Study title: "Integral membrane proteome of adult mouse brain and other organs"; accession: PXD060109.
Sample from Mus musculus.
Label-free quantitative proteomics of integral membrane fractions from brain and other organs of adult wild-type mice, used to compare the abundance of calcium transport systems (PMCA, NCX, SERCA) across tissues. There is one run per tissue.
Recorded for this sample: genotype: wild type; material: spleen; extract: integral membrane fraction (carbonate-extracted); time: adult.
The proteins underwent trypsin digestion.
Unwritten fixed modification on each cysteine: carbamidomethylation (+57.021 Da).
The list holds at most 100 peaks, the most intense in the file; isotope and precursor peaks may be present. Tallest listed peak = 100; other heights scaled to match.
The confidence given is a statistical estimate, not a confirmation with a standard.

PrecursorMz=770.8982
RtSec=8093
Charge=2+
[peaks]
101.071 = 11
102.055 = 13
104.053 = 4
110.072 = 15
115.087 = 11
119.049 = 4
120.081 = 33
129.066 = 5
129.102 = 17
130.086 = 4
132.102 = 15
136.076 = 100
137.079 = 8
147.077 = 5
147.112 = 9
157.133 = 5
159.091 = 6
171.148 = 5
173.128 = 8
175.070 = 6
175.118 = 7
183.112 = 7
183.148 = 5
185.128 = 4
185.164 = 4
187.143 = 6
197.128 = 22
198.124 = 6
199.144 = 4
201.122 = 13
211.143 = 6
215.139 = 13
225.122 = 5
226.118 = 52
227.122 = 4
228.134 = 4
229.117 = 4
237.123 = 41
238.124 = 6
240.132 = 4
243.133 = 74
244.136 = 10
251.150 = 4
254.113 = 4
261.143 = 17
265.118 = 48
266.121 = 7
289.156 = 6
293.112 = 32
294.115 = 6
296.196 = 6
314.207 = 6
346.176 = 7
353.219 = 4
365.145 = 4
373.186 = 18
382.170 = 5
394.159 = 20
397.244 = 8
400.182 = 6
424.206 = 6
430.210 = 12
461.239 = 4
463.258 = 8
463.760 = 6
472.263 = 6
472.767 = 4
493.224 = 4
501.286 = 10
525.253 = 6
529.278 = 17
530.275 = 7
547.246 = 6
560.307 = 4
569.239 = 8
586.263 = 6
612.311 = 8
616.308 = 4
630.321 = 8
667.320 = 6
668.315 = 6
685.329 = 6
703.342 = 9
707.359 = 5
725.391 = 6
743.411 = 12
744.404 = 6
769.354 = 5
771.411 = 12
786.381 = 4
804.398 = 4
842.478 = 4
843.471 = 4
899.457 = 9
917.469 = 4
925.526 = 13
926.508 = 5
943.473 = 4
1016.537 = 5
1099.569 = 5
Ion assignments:
132.102 y1
261.143 y2
424.206 y3
525.253 y4
175.070 b2
400.182 b4
547.246 b5
703.342 b7
804.398 b8
917.469 b9
1016.537 b10
243.133 y2-H2O
254.113 b3-H2O
382.170 b4-H2O
586.263 b6-H2O
685.329 b7-H2O
786.381 b8-H2O
899.457 b9-H2O
1099.569 b11-H2O
147.077 a2
296.196 int. VTL-H2O
314.207 int. VTL
373.186 int. PQF
394.159 int. TYE
430.210 int. PQFG
493.224 int. VTYE
529.278 int. PQFGV
630.321 int. PQFGVT
101.071 Imm-Q
102.055 Imm-E
120.081 Imm-F
136.076 Imm-Y
137.079 Imm-Y isotope
244.136 y2-H2O isotope
Best hit: SSPQFGVTLVTYEL
Probability: 99%
Modifications: none
Molecular formula: C71H109N15O23
Calculated mass: 1539.7821 Da
Mass error: -0.1 ppm
Matched intensity: 44%
Bonds covered: 10 of 13
Protein's organism: Mus musculus
Neutral mass: 1539.782 Da
Termini: one end was not made by the enzyme
Order taken from the database: P3-Q4, G6-V7